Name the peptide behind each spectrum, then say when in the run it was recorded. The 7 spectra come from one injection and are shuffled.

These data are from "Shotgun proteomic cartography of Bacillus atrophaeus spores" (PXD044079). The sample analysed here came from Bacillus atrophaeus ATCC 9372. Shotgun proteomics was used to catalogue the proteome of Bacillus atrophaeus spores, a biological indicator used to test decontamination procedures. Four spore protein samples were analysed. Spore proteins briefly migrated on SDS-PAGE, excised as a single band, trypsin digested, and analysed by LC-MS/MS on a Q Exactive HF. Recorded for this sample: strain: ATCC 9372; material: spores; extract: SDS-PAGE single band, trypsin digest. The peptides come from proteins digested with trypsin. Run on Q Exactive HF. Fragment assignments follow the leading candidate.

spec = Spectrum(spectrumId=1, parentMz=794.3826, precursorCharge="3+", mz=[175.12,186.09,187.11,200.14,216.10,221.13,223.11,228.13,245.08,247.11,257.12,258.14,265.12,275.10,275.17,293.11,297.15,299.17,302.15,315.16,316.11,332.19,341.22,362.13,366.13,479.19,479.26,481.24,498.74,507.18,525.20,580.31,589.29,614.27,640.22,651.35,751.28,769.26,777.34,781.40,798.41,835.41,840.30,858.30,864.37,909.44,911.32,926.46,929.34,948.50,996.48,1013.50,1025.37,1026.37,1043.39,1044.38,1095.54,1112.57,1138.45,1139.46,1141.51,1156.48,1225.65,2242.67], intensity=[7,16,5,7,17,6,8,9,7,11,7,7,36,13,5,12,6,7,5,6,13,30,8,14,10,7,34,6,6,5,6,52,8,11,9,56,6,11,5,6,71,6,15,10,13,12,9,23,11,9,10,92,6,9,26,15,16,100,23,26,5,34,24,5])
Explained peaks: 186.09 = int. AN | 187.11 = int. VS | 200.14 = int. NL-CO | 216.10 = int. SQ | 228.13 = int. NL | 245.08 = int. DE | 257.12 = int. AAN | 258.14 = y2-NH3 | 265.12 = a2 | 275.10 = b2-H2O | 275.17 = y2 | 293.11 = b2 | 299.17 = int. ANL | 315.16 = y3-NH3 | 316.11 = int. DEA | 332.19 = y3 | 341.22 = int. NLI | 362.13 = b3-H2O | 366.13 = int. SYD | 479.26 = y4 | 498.74 = y9-NH3++ | 525.20 = b4-H2O | 580.31 = y5 | 640.22 = b5-H2O | 651.35 = y6 | 769.26 = b6-H2O | 798.41 = y7 | 840.30 = b7-H2O | 909.44 = y8-NH3 | 926.46 = y8 | 929.34 = b8 | 996.48 = y9-NH3 | 1013.50 = y9 | 1025.37 = b9-H2O | 1026.37 = b9-NH3 | 1043.39 = b9 | 1095.54 = y10-NH3 | 1112.57 = y10 | 1138.45 = b10-H2O | 1139.46 = b10-NH3 | 1156.48 = b10 | 1225.65 = y11
Top candidate: EYSYDEAANLIVSQFATFGQK (0.99)
Recorded at 121.6 min

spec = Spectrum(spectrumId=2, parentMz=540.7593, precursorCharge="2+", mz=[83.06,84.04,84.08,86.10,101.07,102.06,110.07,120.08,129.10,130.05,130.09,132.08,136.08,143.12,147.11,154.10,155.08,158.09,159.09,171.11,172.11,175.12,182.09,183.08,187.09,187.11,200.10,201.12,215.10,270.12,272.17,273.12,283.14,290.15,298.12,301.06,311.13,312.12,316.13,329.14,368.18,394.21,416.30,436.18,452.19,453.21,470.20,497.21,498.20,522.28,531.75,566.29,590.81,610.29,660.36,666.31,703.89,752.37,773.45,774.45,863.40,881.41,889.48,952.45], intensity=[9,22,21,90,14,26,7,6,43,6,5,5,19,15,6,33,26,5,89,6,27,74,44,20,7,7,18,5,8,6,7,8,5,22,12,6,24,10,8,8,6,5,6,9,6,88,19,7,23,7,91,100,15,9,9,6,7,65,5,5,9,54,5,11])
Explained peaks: 84.04 = E-H2O immonium | 86.10 = L/I immonium | 101.07 = a1 | 102.06 = E immonium | 136.08 = Y immonium | 158.09 = y1-NH3 | 159.09 = W immonium | 172.11 = a2 | 175.12 = y1 | 182.09 = b2-H2O | 183.08 = b2-NH3 | 200.10 = b2 | 273.12 = y2-NH3 | 290.15 = y2 | 298.12 = int. EW-H2O | 311.13 = b3-H2O | 312.12 = b3-NH3 | 316.13 = int. EW | 329.14 = b3 | 368.18 = y5-NH3++ | 436.18 = y3-NH3 | 453.21 = y3 | 497.21 = b4-H2O | 498.20 = b4-NH3 | 531.75 = parent-H2O++ | 566.29 = y4 | 610.29 = b5-H2O | 752.37 = y5 | 863.40 = y6-H2O | 881.41 = y6 | 952.45 = y7
Top candidate: QAEWLYDR (0.99)
Recorded at 69.2 min

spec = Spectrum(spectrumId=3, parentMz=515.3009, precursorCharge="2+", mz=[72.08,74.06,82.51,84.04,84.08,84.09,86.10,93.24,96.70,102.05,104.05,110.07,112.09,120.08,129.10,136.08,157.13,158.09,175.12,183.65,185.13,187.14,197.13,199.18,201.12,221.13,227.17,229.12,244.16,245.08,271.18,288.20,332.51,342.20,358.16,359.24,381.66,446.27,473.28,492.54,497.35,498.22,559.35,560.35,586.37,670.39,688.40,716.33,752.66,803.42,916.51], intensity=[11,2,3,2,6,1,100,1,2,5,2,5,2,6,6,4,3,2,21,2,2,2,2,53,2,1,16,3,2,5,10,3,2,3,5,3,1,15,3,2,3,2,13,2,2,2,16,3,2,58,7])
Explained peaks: 84.04 = E-H2O immonium | 86.10 = L/I immonium | 102.05 = E immonium | 112.09 = R-NH3 immonium | 157.13 = int. AI-CO | 158.09 = y1-NH3 | 175.12 = y1 | 185.13 = int. AI | 199.18 = a2 | 201.12 = int. LS | 227.17 = b2 | 229.12 = int. LD | 245.08 = int. DE | 271.18 = y2-NH3 | 288.20 = y2 | 342.20 = b3 | 358.16 = int. LDE | 359.24 = y3 | 446.27 = y4 | 559.35 = y5 | 670.39 = y6-H2O | 688.40 = y6 | 803.42 = y7 | 916.51 = y8
Top candidate: LLDELSAIR (0.99)
Recorded at 92.3 min

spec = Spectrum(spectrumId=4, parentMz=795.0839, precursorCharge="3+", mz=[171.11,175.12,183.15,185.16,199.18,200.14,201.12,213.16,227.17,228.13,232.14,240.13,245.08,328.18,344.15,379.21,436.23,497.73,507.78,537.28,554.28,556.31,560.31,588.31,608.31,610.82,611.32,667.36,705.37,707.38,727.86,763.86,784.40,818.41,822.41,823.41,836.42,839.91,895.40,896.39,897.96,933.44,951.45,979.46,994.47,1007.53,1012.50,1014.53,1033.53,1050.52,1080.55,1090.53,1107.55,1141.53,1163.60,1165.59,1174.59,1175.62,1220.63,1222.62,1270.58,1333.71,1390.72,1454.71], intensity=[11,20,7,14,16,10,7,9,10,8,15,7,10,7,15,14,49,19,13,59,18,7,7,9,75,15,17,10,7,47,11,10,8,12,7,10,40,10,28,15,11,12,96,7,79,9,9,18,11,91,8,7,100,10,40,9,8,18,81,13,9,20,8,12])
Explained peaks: 171.11 = int. VA | 175.12 = y1 | 185.16 = int. VL-CO | 199.18 = int. LL-CO | 213.16 = int. VL | 227.17 = int. LL | 232.14 = y2 | 245.08 = int. DE | 328.18 = int. DVL | 344.15 = int. VDE | 379.21 = y3 | 436.23 = y4 | 497.73 = b8++ | 537.28 = y5 | 554.28 = b9++ | 608.31 = y6 | 610.82 = b10++ | 611.32 = b10++ isotope | 667.36 = b11++ | 707.38 = y7 | 818.41 = y8-H2O | 836.42 = y8 | 895.40 = b7 | 933.44 = y9-H2O | 951.45 = y9 | 994.47 = b8 | 1050.52 = y10 | 1090.53 = b9-NH3 | 1107.55 = b9 | 1163.60 = y11 | 1220.63 = b10 | 1333.71 = b11
Top candidate: KLC[+57.0215]TNYDVLLIVDEVATGFGR (0.99)
Recorded at 120.7 min

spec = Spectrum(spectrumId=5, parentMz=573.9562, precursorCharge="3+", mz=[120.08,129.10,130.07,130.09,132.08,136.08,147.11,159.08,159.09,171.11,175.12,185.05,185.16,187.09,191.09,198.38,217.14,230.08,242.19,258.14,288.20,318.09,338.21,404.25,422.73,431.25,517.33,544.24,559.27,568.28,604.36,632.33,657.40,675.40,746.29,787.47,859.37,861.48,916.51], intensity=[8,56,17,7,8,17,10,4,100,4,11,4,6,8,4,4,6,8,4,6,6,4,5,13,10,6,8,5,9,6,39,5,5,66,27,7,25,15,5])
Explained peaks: 129.10 = y1-H2O | 130.09 = y1-NH3 | 147.11 = y1 | 159.09 = W immonium | 230.08 = b2 | 242.19 = int. IK | 258.14 = y2-H2O | 318.09 = int. DSD | 338.21 = y6++ | 404.25 = y3 | 422.73 = y7-NH3++ | 431.25 = y7++ | 517.33 = y4 | 544.24 = b5 | 568.28 = parent-NH3+++ | 604.36 = y5 | 657.40 = y6-H2O | 675.40 = y6 | 746.29 = b7 | 859.37 = b8 | 861.48 = y7
Top candidate: DNAKDSDLWASIKEK (0.99)
Recorded at 62.9 min

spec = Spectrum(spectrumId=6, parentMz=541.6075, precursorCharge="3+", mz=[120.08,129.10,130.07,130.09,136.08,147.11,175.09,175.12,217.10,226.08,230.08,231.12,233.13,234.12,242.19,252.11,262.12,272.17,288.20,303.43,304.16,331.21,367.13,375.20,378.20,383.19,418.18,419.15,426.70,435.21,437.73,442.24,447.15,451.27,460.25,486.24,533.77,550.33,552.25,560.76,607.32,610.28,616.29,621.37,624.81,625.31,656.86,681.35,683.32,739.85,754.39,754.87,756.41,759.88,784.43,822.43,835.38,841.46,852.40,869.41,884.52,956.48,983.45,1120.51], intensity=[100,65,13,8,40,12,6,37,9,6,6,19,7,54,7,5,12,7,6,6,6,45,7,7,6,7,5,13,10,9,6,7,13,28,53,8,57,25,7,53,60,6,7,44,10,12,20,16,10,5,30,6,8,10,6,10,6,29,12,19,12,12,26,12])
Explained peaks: 120.08 = F immonium | 175.12 = y1 | 230.08 = int. ND | 234.12 = a2 | 242.19 = int. LK | 252.11 = int. HN | 262.12 = b2 | 304.16 = y5++ | 331.21 = y3 | 367.13 = int. HND | 375.20 = b3 | 426.70 = b7-NH3++ | 435.21 = b7++ | 442.24 = y4-H2O | 460.25 = y4 | 552.25 = y9-NH3++ | 560.76 = y9++ | 607.32 = y5 | 616.29 = y10-NH3++ | 624.81 = y10++ | 681.35 = y11++ | 754.39 = b6 | 754.87 = y12++ | 852.40 = b7-NH3 | 869.41 = y7 | 983.45 = y8 | 1120.51 = y9
Top candidate: NFLKHNDFFEGVR (0.99)
Recorded at 70.5 min

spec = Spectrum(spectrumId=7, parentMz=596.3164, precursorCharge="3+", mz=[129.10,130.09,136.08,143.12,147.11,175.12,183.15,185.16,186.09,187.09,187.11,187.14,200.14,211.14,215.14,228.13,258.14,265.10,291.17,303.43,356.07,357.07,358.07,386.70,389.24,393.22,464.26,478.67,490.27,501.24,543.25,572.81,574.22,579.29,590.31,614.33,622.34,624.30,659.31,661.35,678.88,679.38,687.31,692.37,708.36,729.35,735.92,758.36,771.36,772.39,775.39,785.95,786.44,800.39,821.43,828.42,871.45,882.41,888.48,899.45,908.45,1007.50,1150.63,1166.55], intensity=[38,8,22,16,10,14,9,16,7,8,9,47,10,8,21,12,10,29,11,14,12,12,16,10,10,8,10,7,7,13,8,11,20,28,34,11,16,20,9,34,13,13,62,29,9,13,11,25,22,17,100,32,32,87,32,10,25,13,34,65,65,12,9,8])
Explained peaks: 129.10 = y1-H2O | 130.09 = y1-NH3 | 136.08 = Y immonium | 147.11 = y1 | 186.09 = int. NA | 200.14 = int. IN-CO | 228.13 = int. IN | 258.14 = y2-H2O | 389.24 = y3 | 501.24 = int. SHYL | 574.22 = b5 | 590.31 = y5 | 659.31 = a6 | 661.35 = y6 | 687.31 = b6 | 758.36 = y7-NH3 | 775.39 = y7 | 800.39 = b7 | 871.45 = y8-NH3 | 888.48 = y8 | 899.45 = b8
Top candidate: ADSHYLLVINASNIEK (0.99)
Looks chimeric with: ADVSELDAFAR [z=2] - 175.12 = y1 | 464.26 = y4 | 579.29 = y5 | 692.37 = y6 | 908.45 = y8
Recorded at 88.8 min